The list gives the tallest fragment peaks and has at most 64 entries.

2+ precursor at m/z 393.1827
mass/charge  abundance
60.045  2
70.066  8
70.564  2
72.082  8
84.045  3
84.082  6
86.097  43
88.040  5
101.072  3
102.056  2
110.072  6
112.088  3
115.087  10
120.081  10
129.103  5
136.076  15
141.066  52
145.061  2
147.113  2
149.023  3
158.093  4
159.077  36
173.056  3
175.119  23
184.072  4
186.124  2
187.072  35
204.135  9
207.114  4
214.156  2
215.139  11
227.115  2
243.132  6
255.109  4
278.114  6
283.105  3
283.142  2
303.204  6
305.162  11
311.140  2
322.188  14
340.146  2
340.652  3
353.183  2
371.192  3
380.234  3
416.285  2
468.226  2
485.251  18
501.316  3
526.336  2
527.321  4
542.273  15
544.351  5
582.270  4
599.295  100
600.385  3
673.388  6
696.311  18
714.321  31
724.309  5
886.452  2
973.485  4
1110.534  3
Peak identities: y1 +R = 175.119, y2 +F = 322.188, y3 +Y = 485.251, y4 +G = 542.273, y5 +G = 599.295, y6 +D = 714.321, b2 +AD = 187.072, y1-NH3 = 158.093, y2-NH3 = 305.162, y3-NH3 = 468.226, y5-NH3 = 582.270, y6-H2O = 696.311, b4-H2O = 283.105, a2 = 159.077, internal DG-CO = 145.061, internal DG = 173.056, internal GGY = 278.114, internal YF = 311.140, immonium D = 88.040, immonium R-NH3 = 112.088, immonium F = 120.081, immonium Y = 136.076
Suggested sequence: ADGGYFR - 99%
Monoisotopic mass: 784.3504 Da
Explained intensity: 58%
Bond coverage: 6 of 6
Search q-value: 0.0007
From protein: Carbamate kinase (arcC, A0A7H8U9L9)
Location: 149-155
Organism: Enterobacter cloacae
Measured neutral mass: 784.351 Da
Stretches of unproven order: none

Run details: Sample origin: Enterobacter cloacae. Cells treated overnight with probe plus NV716 were bead-lysed, clicked to desthiobiotin-PEG3-azide and enriched on streptavidin. Proteins ran briefly into a NuPAGE gel and were trypsin digested. LC-MS/MS ran on a Q Exactive Plus with HCD, label-free quantification. Experimental condition: strain: ATCC 23355; material: cell lysate; extract: streptavidin enrichment of click-labelled proteins. enzyme=trypsin. Data were collected on Q Exactive Plus. Note that fragments of known charge are reported as if singly charged.